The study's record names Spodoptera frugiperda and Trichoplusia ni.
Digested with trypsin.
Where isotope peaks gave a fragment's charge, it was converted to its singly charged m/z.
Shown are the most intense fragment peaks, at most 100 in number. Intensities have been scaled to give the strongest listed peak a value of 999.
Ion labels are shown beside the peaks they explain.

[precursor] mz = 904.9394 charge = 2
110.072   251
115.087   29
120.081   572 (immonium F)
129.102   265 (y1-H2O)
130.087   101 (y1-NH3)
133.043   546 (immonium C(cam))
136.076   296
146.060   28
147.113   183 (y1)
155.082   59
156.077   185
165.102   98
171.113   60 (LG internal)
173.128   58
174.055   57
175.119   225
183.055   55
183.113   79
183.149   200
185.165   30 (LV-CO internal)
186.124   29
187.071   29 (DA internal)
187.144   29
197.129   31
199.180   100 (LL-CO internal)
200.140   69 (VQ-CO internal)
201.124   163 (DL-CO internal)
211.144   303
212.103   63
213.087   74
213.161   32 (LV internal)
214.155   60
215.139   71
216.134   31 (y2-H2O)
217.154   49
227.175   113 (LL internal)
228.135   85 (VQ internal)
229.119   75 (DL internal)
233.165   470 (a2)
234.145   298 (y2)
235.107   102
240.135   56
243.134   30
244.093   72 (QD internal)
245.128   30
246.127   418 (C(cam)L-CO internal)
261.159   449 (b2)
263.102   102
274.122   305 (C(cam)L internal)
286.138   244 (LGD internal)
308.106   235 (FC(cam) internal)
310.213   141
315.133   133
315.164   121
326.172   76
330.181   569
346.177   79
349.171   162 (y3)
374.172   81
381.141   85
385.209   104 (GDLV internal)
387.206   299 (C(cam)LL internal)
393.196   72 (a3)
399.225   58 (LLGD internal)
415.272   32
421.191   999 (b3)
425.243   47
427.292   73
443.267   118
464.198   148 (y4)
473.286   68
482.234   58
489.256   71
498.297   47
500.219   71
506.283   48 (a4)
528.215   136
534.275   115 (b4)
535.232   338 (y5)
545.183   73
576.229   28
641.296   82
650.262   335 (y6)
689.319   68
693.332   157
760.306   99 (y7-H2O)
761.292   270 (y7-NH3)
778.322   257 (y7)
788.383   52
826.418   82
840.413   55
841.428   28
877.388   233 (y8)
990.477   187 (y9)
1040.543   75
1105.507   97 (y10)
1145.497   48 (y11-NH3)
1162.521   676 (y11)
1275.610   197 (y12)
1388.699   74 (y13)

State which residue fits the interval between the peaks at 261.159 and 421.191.
Measured gap 160.032 versus residue mass 160.031: a match to cysteine (C) with carbamidomethylation.

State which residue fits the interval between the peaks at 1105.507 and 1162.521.
Observed difference: 57.014. Matching residue: glycine (G). Residue mass: 57.021.

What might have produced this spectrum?
IFC(cam)LLGDLVQDADDSK (0.99)

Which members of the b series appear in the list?
b2, b3 and b4.

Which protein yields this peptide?
Differentially expressed in FDCP 6 (LOC118269251, A0A9R0D4U3, Spodoptera frugiperda), residues 123 to 138.